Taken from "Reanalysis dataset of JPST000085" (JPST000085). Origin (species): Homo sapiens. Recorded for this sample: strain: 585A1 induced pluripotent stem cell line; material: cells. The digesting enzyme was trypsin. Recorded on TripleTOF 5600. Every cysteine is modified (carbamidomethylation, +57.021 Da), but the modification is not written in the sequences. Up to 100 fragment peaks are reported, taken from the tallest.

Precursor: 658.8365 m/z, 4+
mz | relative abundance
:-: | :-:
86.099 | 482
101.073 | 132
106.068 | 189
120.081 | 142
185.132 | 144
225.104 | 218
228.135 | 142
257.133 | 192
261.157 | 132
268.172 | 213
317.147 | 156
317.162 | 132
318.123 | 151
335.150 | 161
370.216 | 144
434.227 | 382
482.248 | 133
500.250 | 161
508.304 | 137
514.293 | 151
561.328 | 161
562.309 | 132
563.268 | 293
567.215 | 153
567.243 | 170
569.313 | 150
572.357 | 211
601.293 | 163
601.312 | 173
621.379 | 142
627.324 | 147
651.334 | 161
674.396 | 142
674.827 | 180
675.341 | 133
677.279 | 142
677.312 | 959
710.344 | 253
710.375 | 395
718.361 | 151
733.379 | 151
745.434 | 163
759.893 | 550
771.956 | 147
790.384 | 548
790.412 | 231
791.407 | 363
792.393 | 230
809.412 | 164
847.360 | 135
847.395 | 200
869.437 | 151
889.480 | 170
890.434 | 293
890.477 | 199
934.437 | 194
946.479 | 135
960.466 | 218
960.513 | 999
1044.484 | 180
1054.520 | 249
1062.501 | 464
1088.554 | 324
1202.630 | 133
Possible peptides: {"IATLDMSSDQIAANLQAVINEVCR": "90%"}
Formula: C109H186N32O39S2 | Matched intensity: 41% | Backbone bonds with an ion: 12 of 23 | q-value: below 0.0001 | Protein match: Large ribosomal subunit protein uL1m (MRPL1, Q9BYD6) | Location: 257-280 | Measured neutral mass: 2631.317 Da
Annotation: {"86.099": "imm(L/I)", "101.073": "imm(Q)", "185.132": "b2", "268.172": "b3-H2O", "318.123": "y2-NH3", "335.150": "y2", "434.227": "y3", "514.293": "b5", "563.268": "y4", "601.312": "y10(2+)", "627.324": "b6-H2O", "677.312": "y5", "790.384": "y6", "934.437": "b9", "960.513": "y8", "1044.484": "b10-H2O", "1062.501": "b10", "1088.554": "y9"}